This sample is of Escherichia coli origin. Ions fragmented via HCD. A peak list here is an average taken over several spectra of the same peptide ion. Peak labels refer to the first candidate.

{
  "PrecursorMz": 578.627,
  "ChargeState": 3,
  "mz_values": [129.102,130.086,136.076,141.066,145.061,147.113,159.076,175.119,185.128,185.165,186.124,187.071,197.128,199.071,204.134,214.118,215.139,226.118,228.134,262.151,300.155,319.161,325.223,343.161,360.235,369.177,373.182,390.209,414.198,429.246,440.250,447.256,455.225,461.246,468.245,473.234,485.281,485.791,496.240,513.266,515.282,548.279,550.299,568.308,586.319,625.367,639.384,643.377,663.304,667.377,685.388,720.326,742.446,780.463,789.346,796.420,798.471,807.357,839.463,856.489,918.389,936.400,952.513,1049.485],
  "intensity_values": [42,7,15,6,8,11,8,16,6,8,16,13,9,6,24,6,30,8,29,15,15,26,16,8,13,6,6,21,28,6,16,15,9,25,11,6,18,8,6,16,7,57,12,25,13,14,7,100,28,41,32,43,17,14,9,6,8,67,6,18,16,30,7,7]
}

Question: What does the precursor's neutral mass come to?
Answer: From (m/z − 1.00728) × 3 we get 1732.859 Da.

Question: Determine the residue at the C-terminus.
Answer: It is arginine (R).

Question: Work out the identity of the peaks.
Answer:
  175.119 y1
  262.151 y2
  390.209 y3
  461.246 y4
  548.279 y5
  663.304 y6
  720.326 y7
  807.357 y8
  936.400 y9
  1049.485 y10
  473.234 b4
  586.319 b5
  685.388 b6
  798.471 b7
  373.182 y3-17
  789.346 y8-18
  918.389 y9-18
  455.225 b4-18
  568.308 b5-18
  667.377 b6-18
  780.463 b7-18
  141.066 SA-18 internal
  145.061 SG internal
  159.076 SA internal

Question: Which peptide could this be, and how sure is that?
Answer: ETNKLVIESGDSAQSR
Conf.: firm, 99%
Alternatives: nothing close

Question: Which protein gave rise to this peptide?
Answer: UPF0482 protein YnfB (ynfB, P76170), residues 29 to 44.